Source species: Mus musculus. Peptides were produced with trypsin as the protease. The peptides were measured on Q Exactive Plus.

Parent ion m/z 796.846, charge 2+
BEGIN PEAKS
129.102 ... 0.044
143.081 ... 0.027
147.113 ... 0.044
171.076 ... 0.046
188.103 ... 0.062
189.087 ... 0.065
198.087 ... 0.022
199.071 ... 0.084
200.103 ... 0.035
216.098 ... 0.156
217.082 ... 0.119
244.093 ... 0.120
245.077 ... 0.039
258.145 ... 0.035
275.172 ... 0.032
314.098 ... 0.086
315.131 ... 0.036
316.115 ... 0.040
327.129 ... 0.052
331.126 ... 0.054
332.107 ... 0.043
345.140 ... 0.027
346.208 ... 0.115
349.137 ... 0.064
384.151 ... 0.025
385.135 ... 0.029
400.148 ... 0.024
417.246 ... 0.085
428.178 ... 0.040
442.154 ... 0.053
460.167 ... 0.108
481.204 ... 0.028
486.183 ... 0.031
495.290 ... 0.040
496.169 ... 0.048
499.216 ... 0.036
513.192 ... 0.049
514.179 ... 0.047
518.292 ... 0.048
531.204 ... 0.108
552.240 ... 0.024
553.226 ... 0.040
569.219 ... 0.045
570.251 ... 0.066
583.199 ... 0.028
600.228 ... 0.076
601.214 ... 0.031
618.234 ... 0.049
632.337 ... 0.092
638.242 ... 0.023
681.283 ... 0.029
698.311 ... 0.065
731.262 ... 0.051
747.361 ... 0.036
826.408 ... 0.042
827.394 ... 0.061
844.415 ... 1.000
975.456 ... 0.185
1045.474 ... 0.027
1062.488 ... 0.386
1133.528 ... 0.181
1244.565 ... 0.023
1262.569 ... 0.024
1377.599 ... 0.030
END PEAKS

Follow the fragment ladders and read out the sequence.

Precursor record: m/z 796.846 | charge 2+ | neutral mass 1591.677 Da.

Here is the y series, read from the C-terminus and starting from water plus a proton (19.018):
y1 147.113: +128.095 = K
y2 275.172: +128.059 = Q
y3 346.208: +71.036 = A
y4 417.246: +71.038 = A
y5 518.292: +101.046 = T
y6 632.337: +114.045 = N
y7 747.361: +115.024 = D
y8 844.415: +97.054 = P
y9 975.456: +131.041 = M
y10 1062.488: +87.032 = S
y11 1133.528: +71.040 = A
y12 1262.569: +129.041 = perhaps E
y13 1377.599: +115.030 = D
The whole peptide (MH+) lies 215.09 above the last y ion, matching perhaps N + T, or Q + S (order unknown)

b ladder as read from the N-terminus, with a proton (1.007) as the base:
b2 216.098: +215.091 = perhaps N + T, or Q + S (order unknown)
b3 331.126: +115.028 = D
b4 460.167: +129.041 = perhaps E
b5 531.204: +71.037 = A
b6 618.234: +87.030 = S

These singly charged ions give only part of the sequence: [gap 215.091]D[gap 129.041]ASMPDNTAAQK.

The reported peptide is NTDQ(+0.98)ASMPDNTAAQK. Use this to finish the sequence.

NT accounts for the 215.091 gap (calc. 215.091).
Q(+0.98) accounts for the 129.041 gap (calc. 129.043).
Calculated mass 1591.678 Da; observed 1591.677 Da.

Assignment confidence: 95%
Ion assignments: 129.102 -> y(1)-H2O; 143.081 -> internal AA; 147.113 -> y(1); 188.103 -> a(2); 189.087 -> internal TD-CO; 198.087 -> b(2)-H2O; 199.071 -> b(2)-NH3; 200.103 -> internal AQ; 216.098 -> b(2); 217.082 -> internal TD; 245.077 -> internal DQ(+0.98); 258.145 -> y(2)-NH3; 275.172 -> y(2); 314.098 -> b(3)-NH3; 316.115 -> internal DQ(+0.98)A; 327.129 -> internal PDN; 331.126 -> b(3); 346.208 -> y(3); 417.246 -> y(4); 428.178 -> internal PDNT; 442.154 -> b(4)-H2O; 460.167 -> b(4); 499.216 -> internal PDNTA; 513.192 -> b(5)-H2O; 514.179 -> b(5)-NH3; 518.292 -> y(5); 531.204 -> b(5); 570.251 -> internal PDNTAA; 600.228 -> b(6)-H2O; 601.214 -> b(6)-NH3; 618.234 -> b(6); 632.337 -> y(6); 731.262 -> b(7)-H2O; 747.361 -> y(7); 826.408 -> y(8)-H2O; 827.394 -> y(8)-NH3; 844.415 -> y(8); 975.456 -> y(9); 1062.488 -> y(10); 1133.528 -> y(11); 1244.565 -> y(12)-H2O; 1262.569 -> y(12); 1377.599 -> y(13)